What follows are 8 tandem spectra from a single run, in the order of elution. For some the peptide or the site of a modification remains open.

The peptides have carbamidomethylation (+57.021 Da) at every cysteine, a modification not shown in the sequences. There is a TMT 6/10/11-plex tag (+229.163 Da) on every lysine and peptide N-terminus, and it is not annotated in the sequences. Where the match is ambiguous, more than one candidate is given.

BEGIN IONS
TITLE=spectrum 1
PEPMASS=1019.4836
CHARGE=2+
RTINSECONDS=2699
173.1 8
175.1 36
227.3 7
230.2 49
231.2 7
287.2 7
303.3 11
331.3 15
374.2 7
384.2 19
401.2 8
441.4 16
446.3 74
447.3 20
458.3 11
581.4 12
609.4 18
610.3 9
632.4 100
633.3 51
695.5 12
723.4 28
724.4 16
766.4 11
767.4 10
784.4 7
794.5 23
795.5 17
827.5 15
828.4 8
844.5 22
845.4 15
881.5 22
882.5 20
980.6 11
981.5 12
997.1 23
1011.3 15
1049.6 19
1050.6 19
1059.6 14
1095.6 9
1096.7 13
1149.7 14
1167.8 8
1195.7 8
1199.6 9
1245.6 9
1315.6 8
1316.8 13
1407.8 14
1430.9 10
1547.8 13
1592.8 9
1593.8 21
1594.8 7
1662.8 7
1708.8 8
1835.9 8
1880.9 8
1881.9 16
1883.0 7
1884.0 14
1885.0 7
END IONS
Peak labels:
175.1  y1
401.2  y3
458.3  y4
632.4  y6
844.5  y8
1315.6  y13
1592.8  y15
331.3  b1
446.3  b2
609.4  b3
723.4  b4
794.5  b5
881.5  b6
980.6  b7
1095.6  b8
287.2  y2-NH3
384.2  y3-NH3
441.4  y4-NH3
827.5  y8-NH3
303.3  a1
581.4  a3
695.5  a4
766.4  a5
1835.9  a16
447.3  b2 isotope
610.3  b3 isotope
633.3  y6 isotope
724.4  b4 isotope
828.4  y8-NH3 isotope
Peptide call: TDYNASVS[Formyl]VPDSSGPER, 90%
Share of listed intensity explained: 57% | Source protein: Heterogeneous nuclear ribonucleoprotein K (HNRNPK, P61978)

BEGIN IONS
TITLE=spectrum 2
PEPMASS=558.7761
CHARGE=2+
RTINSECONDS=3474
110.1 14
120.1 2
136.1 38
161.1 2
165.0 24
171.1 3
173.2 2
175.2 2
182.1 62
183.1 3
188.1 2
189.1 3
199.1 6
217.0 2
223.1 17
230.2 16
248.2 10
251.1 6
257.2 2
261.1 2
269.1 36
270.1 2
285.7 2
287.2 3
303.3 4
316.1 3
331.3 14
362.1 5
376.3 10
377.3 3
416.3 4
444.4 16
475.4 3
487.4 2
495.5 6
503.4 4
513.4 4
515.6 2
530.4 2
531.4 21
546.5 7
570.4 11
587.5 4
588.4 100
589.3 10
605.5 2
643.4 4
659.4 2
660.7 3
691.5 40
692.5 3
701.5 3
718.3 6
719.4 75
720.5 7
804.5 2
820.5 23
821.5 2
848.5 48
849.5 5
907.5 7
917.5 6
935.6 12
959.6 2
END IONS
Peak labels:
182.1  y1
269.1  y2
331.3  b1
444.4  b2
531.4  b3
588.4  b4
719.4  b5
848.5  b6
935.6  b7
251.1  y2-H2O
513.4  b3-H2O
570.4  b4-H2O
701.5  b5-H2O
917.5  b7-H2O
303.3  a1
416.3  a2
503.4  a3
691.5  a5
820.5  a6
907.5  a7
136.1  immonium Y
589.3  b4 isotope
720.5  b5 isotope
849.5  b6 isotope
Peptide call: TLSGMESY, 99%
Share of listed intensity explained: 74% | Source protein: T-complex protein 1 subunit delta (CCT4, P50991)

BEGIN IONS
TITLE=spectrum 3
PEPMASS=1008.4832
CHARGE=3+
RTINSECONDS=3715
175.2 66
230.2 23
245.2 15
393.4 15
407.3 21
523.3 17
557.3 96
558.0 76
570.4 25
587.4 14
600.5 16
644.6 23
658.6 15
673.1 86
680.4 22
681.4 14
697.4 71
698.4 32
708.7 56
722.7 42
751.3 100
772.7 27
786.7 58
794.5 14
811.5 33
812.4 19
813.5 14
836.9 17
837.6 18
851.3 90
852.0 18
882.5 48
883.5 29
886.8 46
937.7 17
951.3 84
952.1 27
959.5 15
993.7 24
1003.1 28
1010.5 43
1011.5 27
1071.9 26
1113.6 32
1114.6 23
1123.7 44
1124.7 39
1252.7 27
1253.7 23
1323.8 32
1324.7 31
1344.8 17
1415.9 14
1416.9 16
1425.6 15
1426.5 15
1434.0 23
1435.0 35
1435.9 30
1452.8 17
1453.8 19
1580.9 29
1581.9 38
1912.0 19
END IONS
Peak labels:
175.2  y1
697.4  y5
811.5  y6
882.5  y7
1010.5  y8
1123.7  y9
1252.7  y10
1323.8  y11
1452.8  y12
1580.9  y14
587.4  b4
407.3  b6^2+
1113.6  b10
557.3  b10^2+
644.6  b12^2+
1344.8  b13
673.1  b13^2+
722.7  b14^2+
751.3  b15^2+
786.7  b16^2+
851.3  b17^2+
886.8  b18^2+
951.3  b19^2+
1071.9  b21^2+
1425.6  b27^2+
680.4  y5-NH3
794.5  y6-NH3
570.4  b4-NH3
698.4  y5 isotope
812.4  y6 isotope
883.5  y7 isotope
1011.5  y8 isotope
1114.6  b10 isotope
1124.7  y9 isotope
1253.7  y10 isotope
1324.7  y11 isotope
1453.8  y12 isotope
Peptide call: GSGRPEGGADSSGVGAEAELQANPFYDR, 99%
Share of listed intensity explained: 69% | Source protein: ATP synthase mitochondrial F1 complex assembly factor 1 (ATPAF1, Q5TC12)

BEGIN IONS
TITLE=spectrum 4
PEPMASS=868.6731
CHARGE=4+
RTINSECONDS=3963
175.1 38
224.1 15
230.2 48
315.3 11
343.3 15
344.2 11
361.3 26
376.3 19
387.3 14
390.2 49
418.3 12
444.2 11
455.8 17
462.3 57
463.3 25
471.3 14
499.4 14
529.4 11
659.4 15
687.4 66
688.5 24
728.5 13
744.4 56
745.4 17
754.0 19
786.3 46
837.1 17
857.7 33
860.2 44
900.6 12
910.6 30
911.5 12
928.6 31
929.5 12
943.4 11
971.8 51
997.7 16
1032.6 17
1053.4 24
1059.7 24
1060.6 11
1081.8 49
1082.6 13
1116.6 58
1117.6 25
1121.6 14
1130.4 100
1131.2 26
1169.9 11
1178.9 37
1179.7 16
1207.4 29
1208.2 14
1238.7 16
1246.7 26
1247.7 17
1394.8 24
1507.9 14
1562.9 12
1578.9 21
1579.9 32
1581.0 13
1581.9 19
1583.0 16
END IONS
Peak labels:
175.1  y1
390.2  y3
1246.7  y12
857.7  y16^2+
943.4  y18^2+
1053.4  y20^2+
1081.8  y21^2+
1130.4  y22^2+
754.0  y22^3+
1178.9  y23^2+
786.3  y23^3+
1207.4  y24^2+
361.3  b1
462.3  b2
687.4  b4
744.4  b5
1059.7  b8
1116.6  b9
444.2  b2-H2O
910.6  b7-H2O
659.4  a4
928.6  b7 or b17^2+
688.5  b4 isotope
745.4  b5 isotope
1060.6  b8 isotope
1117.6  b9 isotope
1247.7  y12 isotope
Peptide call: MTPQGPSMGPPGYGGNPSVR[Dimethyl]PGLAQSGMDQSR, 75%

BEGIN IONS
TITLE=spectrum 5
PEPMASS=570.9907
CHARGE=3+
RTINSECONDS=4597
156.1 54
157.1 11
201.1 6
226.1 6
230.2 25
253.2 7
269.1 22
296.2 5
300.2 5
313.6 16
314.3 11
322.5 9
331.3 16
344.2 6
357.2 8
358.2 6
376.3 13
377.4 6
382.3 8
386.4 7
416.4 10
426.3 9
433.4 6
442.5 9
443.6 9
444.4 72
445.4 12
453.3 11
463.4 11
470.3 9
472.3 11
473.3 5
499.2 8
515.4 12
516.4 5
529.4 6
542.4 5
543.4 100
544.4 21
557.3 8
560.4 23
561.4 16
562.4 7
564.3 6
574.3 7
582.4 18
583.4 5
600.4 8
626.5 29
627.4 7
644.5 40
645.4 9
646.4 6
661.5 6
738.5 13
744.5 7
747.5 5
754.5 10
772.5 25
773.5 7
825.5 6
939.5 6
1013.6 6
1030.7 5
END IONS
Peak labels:
156.1  y1
269.1  y2
382.3  y3
453.3  y4
582.4  y5
738.5  y7
825.5  y8
939.5  y9
470.3  y9^2+
331.3  b1
444.4  b2
543.4  b3
644.5  b4
772.5  b5
1030.7  b8
564.3  y5-H2O
426.3  b2-H2O
626.5  b4-H2O
754.5  b5-H2O
1013.6  b8-NH3
416.4  a2
515.4  a3
744.5  a5
445.4  b2 isotope
544.4  b3 isotope
583.4  y5 isotope
627.4  b4-H2O isotope
645.4  b4 isotope
773.5  b5 isotope
Peptide call: TLVTQNSGVEALIH, 99%
Share of listed intensity explained: 64% | Source protein: Junction plakoglobin (JUP, P14923)

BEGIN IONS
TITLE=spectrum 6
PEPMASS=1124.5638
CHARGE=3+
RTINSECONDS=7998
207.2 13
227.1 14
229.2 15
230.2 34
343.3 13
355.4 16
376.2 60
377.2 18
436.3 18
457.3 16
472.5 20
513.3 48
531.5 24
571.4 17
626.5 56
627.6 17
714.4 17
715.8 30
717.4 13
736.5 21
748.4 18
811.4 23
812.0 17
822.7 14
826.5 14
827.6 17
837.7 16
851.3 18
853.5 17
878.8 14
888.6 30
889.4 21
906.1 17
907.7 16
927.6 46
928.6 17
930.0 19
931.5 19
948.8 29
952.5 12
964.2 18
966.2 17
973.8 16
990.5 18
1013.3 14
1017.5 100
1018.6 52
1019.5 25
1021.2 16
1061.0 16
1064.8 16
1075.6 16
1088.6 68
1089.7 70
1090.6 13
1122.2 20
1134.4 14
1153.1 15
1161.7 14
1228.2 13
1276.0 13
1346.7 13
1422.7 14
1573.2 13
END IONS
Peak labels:
376.2  y1
513.3  y2
626.5  y3
826.5  y5
927.6  y6
1161.7  y8
1422.7  y10
343.3  b1
571.4  b3
888.6  b6
1017.5  b7
1088.6  b8
966.2  b15-H2O^2+
377.2  y1 isotope
627.6  y3 isotope
889.4  b6 isotope
928.6  y6 isotope
1018.6  b7 isotope
Peptide call: IEVSTEEAPEEENDFFNSFTTVLHK via the M+1 peak, 99%
Share of listed intensity explained: 42% | Source protein: PHD finger protein 3 (PHF3, Q92576)

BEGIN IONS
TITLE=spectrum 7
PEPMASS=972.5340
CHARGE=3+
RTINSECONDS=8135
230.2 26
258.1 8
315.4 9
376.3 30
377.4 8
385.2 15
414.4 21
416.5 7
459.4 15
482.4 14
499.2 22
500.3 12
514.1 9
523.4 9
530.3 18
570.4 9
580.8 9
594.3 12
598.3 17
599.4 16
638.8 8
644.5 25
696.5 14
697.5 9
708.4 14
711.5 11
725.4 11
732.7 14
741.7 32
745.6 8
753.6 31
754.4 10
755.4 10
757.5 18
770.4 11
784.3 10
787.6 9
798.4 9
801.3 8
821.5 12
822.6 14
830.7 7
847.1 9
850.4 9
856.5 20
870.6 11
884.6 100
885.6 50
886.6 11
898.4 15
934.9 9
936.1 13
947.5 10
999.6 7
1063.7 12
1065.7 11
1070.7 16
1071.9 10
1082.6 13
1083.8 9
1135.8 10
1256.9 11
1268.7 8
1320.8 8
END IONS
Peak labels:
376.3  y1
523.4  y2
594.3  y3
708.4  y4
821.5  y5
1063.7  y7
1320.8  y10
414.4  b2
696.5  b5
753.6  b6
884.6  b7
1082.6  b9
1268.7  b11
741.7  b13^2+
315.4  a1
856.5  a7
377.4  y1 isotope
754.4  b6 isotope
885.6  b7 isotope
Peptide call: LAPANGMPTGENVISVAELINAM[Oxidation]K via the M+1 peak, 98%
Share of listed intensity explained: 44% | Source protein: Mitochondrial proton/calcium exchanger protein (LETM1, O95202)

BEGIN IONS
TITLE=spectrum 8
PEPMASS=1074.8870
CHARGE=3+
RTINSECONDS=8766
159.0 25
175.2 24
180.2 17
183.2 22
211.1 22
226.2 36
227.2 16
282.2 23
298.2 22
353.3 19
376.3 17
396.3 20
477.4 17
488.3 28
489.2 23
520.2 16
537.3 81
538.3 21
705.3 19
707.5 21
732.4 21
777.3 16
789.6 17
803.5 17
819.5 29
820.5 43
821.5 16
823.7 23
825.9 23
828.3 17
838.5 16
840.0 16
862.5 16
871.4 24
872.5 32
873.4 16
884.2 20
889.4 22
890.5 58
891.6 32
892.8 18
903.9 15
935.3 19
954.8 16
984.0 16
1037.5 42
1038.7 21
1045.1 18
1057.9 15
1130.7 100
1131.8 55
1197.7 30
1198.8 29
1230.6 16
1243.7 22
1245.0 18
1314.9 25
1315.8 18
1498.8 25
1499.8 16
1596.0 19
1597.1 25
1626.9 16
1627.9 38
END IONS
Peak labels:
175.2  y1
537.3  y4
707.5  y6
820.5  y7
1130.7  y11
1243.7  y12
1314.9  y13
1596.0  y16
488.3  b2
732.4  b4
819.5  b5
890.5  b6
1037.5  b7
1197.7  b8
1626.9  b11
954.8  b14^2+
803.5  y7-NH3
872.5  b6-H2O
1498.8  b10 or y15
159.0  immonium W
538.3  y4 isotope
821.5  y7 isotope
873.4  b6-H2O isotope
891.6  b6 isotope
1038.7  b7 isotope
1131.8  y11 isotope
1198.8  b8 isotope
1315.8  y13 isotope
Peptide call: EEPFSAFCWDQPLAALGPGVLAVPQHR via the M+1 peak, 99%
Share of listed intensity explained: 55% | Source protein: Leukocyte receptor cluster member 9 (LENG9, Q96B70)

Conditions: The sample originates from Homo sapiens. Digestion was done with trypsin. Tandem mass spectra were obtained on Orbitrap Fusion by means of HCD fragmentation. Expect fragment mass errors of up to 0.5 m/z.